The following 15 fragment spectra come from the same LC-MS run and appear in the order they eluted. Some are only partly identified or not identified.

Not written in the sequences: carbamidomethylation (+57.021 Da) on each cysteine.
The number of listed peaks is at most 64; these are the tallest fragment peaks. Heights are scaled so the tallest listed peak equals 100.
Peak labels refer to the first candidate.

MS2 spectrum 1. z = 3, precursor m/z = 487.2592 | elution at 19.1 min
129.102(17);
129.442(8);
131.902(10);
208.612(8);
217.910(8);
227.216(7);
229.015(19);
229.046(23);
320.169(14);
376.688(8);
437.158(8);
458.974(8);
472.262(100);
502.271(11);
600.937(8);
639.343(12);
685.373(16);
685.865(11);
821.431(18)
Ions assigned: {"y4": 502.271, "y5": 639.343, "b2": 320.169, "b7": 821.431}
Leading candidate: RYPGPLHHQAQR (prob. 90%)
Formula: C64H98N24O16
Calculated monoisotopic mass: 1458.7593 Da
Intensity explained: 17%
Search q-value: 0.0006
From protein: ELAV-like protein 4 (ELAVL4, P26378)

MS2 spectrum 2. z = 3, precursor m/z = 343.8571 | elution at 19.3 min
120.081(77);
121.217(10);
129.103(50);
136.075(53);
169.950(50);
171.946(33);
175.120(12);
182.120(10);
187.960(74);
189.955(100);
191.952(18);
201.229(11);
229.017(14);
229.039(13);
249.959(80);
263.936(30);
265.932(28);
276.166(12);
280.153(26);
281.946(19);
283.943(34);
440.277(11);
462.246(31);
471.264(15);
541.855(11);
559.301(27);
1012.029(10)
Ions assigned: {"y1": 175.120, "y2": 276.166, "y3": 462.246, "y4": 559.301, "y4²⁺": 280.153, "b4": 471.264}
Leading candidate: RADKPWTR (prob. 90%)
Formula: C45H72N16O12
Calculated monoisotopic mass: 1028.5516 Da
Intensity explained: 14%
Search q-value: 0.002

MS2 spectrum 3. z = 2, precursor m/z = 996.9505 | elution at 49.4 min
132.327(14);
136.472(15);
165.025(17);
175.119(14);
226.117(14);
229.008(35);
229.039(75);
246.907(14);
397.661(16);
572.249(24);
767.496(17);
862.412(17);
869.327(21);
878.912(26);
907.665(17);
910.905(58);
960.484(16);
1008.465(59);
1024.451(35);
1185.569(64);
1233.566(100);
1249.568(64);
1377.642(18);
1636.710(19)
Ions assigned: {"y1": 175.119, "y9": 1024.451, "y11": 1249.568, "y12": 1377.642, "y15": 1636.710, "y17²⁺": 910.905, "y11-CH4SO": 1185.569, "y17-CH4SO²⁺": 878.912, "internal PSAGMQ": 572.249}
Leading candidate: TAPSAGMQPQPSLCSSAM(ox)R (prob. 75%) / TAPSAGM(ox)QPQPSLCSSAMR (prob. 15%)
From protein: Calcium/calmodulin-dependent protein kinase type II subunit gamma (CAMK2G, Q13555)

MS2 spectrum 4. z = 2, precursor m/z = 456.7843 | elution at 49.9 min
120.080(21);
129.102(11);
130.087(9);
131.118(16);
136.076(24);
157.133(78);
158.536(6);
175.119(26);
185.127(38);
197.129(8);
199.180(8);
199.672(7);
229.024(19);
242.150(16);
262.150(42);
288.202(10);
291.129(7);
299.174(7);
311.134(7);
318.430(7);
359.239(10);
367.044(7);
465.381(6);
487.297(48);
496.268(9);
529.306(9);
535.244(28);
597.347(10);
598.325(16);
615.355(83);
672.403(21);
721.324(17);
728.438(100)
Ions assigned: {"y1": 175.119, "y2": 288.202, "y3": 359.239, "y4": 487.297, "y5": 615.355, "y6": 728.438, "b2": 185.127, "y5-NH3": 598.325, "a2": 157.133, "internal LQ": 242.150}
Leading candidate: ALLQQALR (prob. 99%)
Formula: C40H73N13O11
Calculated monoisotopic mass: 911.5553 Da
Intensity explained: 58%
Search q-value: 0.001
From protein: Spectrin beta chain, non-erythrocytic 4 (SPTBN4, Q9H254)

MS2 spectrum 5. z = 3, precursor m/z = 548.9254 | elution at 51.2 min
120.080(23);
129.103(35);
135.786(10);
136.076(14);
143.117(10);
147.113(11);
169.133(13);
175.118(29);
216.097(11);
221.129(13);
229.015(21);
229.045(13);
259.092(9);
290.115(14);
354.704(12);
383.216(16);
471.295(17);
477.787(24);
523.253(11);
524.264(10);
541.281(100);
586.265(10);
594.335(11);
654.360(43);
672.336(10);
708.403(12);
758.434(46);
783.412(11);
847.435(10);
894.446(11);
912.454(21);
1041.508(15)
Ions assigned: {"y1": 175.118, "y3": 383.216, "y5": 541.281, "y6": 654.360, "y7": 783.412, "y8": 912.454, "y9": 1041.508, "y5-NH3": 524.264, "y8-H2O": 894.446, "b5-H2O": 586.265, "internal SQ": 216.097, "internal EE": 259.092}
Leading candidate: QM(ox)SQLEEELGTAHR (prob. 99%)
Formula: C66H109N21O26S
Calculated monoisotopic mass: 1643.7573 Da
Intensity explained: 46%
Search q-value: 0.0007
From protein: Liprin-alpha-3 (PPFIA3, O75145)

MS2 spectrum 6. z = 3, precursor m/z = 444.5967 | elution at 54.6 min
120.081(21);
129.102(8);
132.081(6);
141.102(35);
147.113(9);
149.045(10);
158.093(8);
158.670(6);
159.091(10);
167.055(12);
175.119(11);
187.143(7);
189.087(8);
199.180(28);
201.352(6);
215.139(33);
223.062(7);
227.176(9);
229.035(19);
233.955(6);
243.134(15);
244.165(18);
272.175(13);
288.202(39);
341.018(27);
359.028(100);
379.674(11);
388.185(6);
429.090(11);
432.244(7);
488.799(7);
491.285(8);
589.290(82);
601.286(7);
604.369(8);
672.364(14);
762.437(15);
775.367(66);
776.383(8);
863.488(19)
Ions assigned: {"y1": 147.113, "y4": 491.285, "y5": 604.369, "y7": 762.437, "y8": 863.488, "y8²⁺": 432.244, "b2": 227.176, "y1-H2O": 129.102, "a2": 199.180}
Leading candidate: LLELTGTIDKTK (prob. 90%)
Formula: C59H106N14O20
Calculated monoisotopic mass: 1330.7708 Da
Intensity explained: 15%
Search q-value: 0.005
From protein: Translation factor GUF1, mitochondrial (GUF1, Q8N442)

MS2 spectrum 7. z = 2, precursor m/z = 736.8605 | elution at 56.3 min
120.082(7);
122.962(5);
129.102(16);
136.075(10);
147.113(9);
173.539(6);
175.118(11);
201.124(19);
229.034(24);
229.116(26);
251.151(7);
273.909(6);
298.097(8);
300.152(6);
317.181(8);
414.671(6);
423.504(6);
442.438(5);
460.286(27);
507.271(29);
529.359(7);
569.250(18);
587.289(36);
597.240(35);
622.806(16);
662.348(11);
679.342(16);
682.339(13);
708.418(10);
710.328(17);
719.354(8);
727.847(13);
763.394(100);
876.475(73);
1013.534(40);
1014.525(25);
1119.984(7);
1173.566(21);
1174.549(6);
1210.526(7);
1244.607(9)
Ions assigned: {"y1": 175.118, "y4": 460.286, "y6": 662.348, "y7": 763.394, "y8": 876.475, "y9": 1013.534, "y9²⁺": 507.271, "y10": 1173.566, "y10²⁺": 587.289, "y11": 1244.607, "y11²⁺": 622.806, "y12²⁺": 679.342, "b2": 229.116, "b3": 300.152, "b5": 597.240, "b6": 710.328, "a2": 201.124, "a5": 569.250, "parent-H2O²⁺": 727.847, "internal HI": 251.151, "internal CH": 298.097}
Leading candidate: DLACHITSDLATR (prob. 99%)
Formula: C60H101N19O22S
Calculated monoisotopic mass: 1471.7089 Da
Intensity explained: 74%
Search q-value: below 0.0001
From protein: Ankyrin-3 (ANK3, Q12955)

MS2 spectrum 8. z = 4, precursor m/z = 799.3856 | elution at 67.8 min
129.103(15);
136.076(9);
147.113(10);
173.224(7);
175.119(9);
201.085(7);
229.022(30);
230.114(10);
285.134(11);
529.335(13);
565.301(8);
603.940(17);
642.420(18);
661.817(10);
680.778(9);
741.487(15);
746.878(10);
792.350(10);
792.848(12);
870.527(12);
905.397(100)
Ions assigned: {"y1": 147.113, "y5": 565.301, "y11²⁺": 661.817, "y13²⁺": 792.350, "y15²⁺": 905.397, "y15³⁺": 603.940, "b5": 529.335, "b6": 642.420, "b7": 741.487, "b8": 870.527, "y1-H2O": 129.103, "y13²⁺ M+1": 792.848}
Leading candidate: KTSLVIVESADNQPETCERLDEDAAFEK (prob. 90%)
Formula: C134H216N36O52S
Calculated monoisotopic mass: 3193.5085 Da
Intensity explained: 70%
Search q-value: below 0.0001
From protein: Ankyrin-2 (ANK2, Q01484)

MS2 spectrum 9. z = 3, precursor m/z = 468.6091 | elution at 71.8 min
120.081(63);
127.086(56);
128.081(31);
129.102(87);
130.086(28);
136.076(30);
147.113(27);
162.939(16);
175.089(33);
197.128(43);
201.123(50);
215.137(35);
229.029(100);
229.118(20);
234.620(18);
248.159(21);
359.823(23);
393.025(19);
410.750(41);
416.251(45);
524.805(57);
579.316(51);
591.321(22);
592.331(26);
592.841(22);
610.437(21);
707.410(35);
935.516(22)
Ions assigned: {"y1": 147.113, "y2": 248.159, "y4": 416.251, "y5": 579.316, "y6": 707.410, "y7²⁺": 410.750, "y8": 935.516, "y9²⁺": 524.805, "y1-H2O": 129.102, "y1-NH3": 130.086, "a2": 215.137, "immonium Y": 136.076}
Leading candidate: ELILDIKYPATK (prob. 99%)
Formula: C66H110N14O19
Calculated monoisotopic mass: 1402.8072 Da
Intensity explained: 46%
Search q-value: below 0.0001
From protein: Rab3 GTPase-activating protein non-catalytic subunit (RAB3GAP2, Q9H2M9)

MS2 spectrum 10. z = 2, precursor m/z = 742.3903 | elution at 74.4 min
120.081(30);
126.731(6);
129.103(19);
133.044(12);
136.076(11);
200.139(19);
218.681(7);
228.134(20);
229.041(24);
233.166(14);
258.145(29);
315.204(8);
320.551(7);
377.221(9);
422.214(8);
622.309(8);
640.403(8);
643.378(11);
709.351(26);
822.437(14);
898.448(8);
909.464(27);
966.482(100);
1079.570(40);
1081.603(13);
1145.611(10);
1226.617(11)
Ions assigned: {"y6": 622.309, "y7": 709.351, "y8": 822.437, "y9": 909.464, "y10": 966.482, "y11": 1079.570, "y12": 1226.617, "b3": 258.145, "immonium F": 120.081}
Leading candidate: SGLFLGSISSSSSVR (prob. 99%)
Formula: C63H106N18O23
Calculated monoisotopic mass: 1482.7678 Da
Intensity explained: 57%
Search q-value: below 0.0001
From protein: Isoform 12 of Sorbin and SH3 domain-containing protein 1 (SORBS1, Q9BX66-12)

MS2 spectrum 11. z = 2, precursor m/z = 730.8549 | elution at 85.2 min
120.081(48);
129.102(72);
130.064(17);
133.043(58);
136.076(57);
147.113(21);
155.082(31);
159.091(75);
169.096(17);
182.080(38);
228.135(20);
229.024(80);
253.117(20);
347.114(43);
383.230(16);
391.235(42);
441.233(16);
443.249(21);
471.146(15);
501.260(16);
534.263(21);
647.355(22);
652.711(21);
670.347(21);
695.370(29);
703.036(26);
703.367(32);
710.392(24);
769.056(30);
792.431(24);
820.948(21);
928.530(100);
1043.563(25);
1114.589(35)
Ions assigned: {"y1": 147.113, "y4": 534.263, "y5": 647.355, "y8": 928.530, "y9": 1043.563, "y10": 1114.589, "b2": 347.114, "y1-H2O": 129.102, "immonium C(cam)": 133.043, "immonium W": 159.091}
Leading candidate: WCADPALLNCLK (prob. 99%)
Formula: C64H101N17O18S2
Calculated monoisotopic mass: 1459.6952 Da
Intensity explained: 41%
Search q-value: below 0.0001
From protein: E3 ubiquitin-protein ligase UBR1 (UBR1, Q8IWV7)

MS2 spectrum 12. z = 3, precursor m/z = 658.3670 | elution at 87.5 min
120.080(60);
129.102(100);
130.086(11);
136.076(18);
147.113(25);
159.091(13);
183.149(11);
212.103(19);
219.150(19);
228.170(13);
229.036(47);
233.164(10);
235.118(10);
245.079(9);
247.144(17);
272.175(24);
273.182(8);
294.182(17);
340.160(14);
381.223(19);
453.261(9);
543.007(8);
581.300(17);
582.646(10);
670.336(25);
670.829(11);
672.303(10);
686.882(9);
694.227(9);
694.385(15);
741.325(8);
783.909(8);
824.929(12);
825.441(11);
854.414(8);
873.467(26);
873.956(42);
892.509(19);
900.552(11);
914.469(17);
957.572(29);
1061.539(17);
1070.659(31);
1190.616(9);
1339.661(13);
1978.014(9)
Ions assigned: {"y1": 147.113, "y2": 294.182, "y8": 892.509, "y14²⁺": 824.929, "y15²⁺": 873.467, "y15³⁺": 582.646, "b2": 228.170, "b14²⁺": 783.909, "y1-H2O": 129.102, "y1-NH3": 130.086, "y16-NH3²⁺": 914.469, "internal PNQ": 340.160, "internal PNQYTH": 741.325, "immonium F": 120.080, "immonium Y": 136.076}
Leading candidate: KVPNQYTHLSGLLDIFK (prob. 90%)
Formula: C92H145N23O25
Calculated monoisotopic mass: 1972.0782 Da
Intensity explained: 42%
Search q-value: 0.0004
From protein: Rab3 GTPase-activating protein catalytic subunit (RAB3GAP1, Q15042)
Further peaks fit a co-eluting peptide: WIQDEIEFGYIEAPHK, charge 3, m/z 658.99; its peaks: y3 381.223, y5 581.300, y6 694.385, y9 1061.539

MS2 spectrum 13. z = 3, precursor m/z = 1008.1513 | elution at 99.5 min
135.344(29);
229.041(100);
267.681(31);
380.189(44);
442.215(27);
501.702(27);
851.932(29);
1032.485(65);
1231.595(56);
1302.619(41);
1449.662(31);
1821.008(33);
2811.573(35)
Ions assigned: {"y11": 1032.485, "y13": 1231.595, "y14": 1302.619, "b14": 1449.662}
Leading candidate: LHQGAEELGAEWGALASAAQACGEAVAAAGR (prob. 60%)

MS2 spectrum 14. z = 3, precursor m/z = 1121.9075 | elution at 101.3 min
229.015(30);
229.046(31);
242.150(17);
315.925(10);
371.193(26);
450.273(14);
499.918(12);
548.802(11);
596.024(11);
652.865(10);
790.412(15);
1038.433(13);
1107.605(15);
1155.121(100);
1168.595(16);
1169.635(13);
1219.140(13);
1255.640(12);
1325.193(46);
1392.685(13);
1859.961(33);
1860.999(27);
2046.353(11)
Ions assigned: {"y10": 1168.595, "y11": 1255.640, "y12": 1392.685, "y17": 1859.961, "y22²⁺": 1155.121, "y24²⁺": 1219.140, "y26²⁺": 1325.193, "b2": 242.150, "b3": 371.193, "internal PPGVV": 450.273}
Leading candidate: LQELCAPDGAPPGVVPVLSAHSPSLGSEYFIR (prob. 90%)
Formula: C151H235N39O46S
Calculated monoisotopic mass: 3362.6969 Da
Intensity explained: 58%
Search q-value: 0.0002
From protein: Serine/threonine-protein kinase LMTK1 (AATK, Q6ZMQ8)

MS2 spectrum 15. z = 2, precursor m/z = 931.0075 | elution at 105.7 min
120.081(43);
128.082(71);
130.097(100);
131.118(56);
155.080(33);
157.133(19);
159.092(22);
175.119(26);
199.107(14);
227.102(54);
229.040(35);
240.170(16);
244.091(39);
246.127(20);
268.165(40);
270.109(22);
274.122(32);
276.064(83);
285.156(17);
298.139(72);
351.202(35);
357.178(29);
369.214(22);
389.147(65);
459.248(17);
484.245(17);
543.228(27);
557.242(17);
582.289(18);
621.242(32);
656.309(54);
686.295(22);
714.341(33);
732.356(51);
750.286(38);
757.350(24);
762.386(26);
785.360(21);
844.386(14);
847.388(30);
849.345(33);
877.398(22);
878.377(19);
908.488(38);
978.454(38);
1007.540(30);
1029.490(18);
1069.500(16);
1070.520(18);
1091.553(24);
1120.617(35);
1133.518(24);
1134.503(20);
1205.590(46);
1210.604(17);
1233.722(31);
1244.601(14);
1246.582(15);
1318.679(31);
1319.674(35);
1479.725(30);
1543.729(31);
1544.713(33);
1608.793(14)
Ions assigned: {"y1": 175.119, "y8": 908.488, "y9": 1007.540, "y10": 1120.617, "y11": 1233.722}
Leading candidate: EAADQLLIVAEGSYLIR (prob. 90%)
Formula: C83H137N21O27
Calculated monoisotopic mass: 1859.9993 Da
Intensity explained: 8%
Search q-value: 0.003
From protein: N-chimaerin (CHN1, P15882)
Further peaks fit a co-eluting peptide: ICDPGLTAFEPEALGNLVEGMDFHR, charge 3, m/z 930.11; its peaks: b2 274.122, b3 389.147, y3 459.248, b6 656.309, b7 757.350

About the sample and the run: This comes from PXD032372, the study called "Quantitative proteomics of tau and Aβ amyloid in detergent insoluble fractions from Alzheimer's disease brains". Origin (species): Homo sapiens. Recorded for this sample: material: frontal cortex; clinical group: Alzheimer's disease. The enzyme used for digestion was trypsin. Instrument used: Orbitrap Eclipse. Fragmentation used: HCD.